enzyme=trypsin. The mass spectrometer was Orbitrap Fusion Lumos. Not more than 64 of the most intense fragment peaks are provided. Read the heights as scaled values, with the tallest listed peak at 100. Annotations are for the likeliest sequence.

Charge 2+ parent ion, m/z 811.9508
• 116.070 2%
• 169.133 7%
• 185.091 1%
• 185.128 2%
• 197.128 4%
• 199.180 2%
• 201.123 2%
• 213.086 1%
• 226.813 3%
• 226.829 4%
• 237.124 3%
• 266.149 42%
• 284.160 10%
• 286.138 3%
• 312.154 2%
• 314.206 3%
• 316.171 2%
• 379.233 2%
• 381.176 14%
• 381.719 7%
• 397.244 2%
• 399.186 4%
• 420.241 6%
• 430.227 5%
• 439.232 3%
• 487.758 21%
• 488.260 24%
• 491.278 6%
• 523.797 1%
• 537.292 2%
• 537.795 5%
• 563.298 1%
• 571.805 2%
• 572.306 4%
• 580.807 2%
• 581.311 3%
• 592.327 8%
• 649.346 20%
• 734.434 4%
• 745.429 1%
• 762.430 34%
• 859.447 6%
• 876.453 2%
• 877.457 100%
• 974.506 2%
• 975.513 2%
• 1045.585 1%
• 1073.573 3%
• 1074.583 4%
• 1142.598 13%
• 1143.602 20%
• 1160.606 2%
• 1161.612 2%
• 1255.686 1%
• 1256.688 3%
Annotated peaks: 169.13 [internal PV-CO] | 185.09 [internal DP-CO] | 185.13 [internal IA] | 197.13 [internal PV] | 201.12 [internal SL] | 213.09 [internal DP] | 237.12 [y2] | 266.15 [internal PVS-H2O] | 284.16 [internal PVS] | 286.14 [internal GID] | 312.15 [internal DPV] | 314.21 [internal SLI] | 397.24 [internal PVSL] | 399.19 [internal DPVS] | 420.24 [b1] | 491.28 [b2] | 592.33 [b3] | 649.35 [b4] | 734.43 [a5] | 762.43 [b5] | 859.45 [b6-H2O] | 877.46 [b6] | 974.51 [b7] | 975.51 [b7 isotope] | 1045.59 [a8] | 1073.57 [b8] | 1142.60 [b9-H2O] | 1160.61 [b9] | 1161.61 [b9 isotope] | 1255.69 [b10-H2O]
Ranked matches:
1. (tmtpro)-DATGIDPVSLIAF | almost certain
Modified residues: a TMTpro tag on the N-terminus; Molecular formula: C68[13C]7H120N14[15N]2O23; Matched intensity: 68%; Bonds covered: 10 of 12; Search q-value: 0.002; Precursor neutral mass: 1621.887 Da; Peptide ends: one end was not made by the enzyme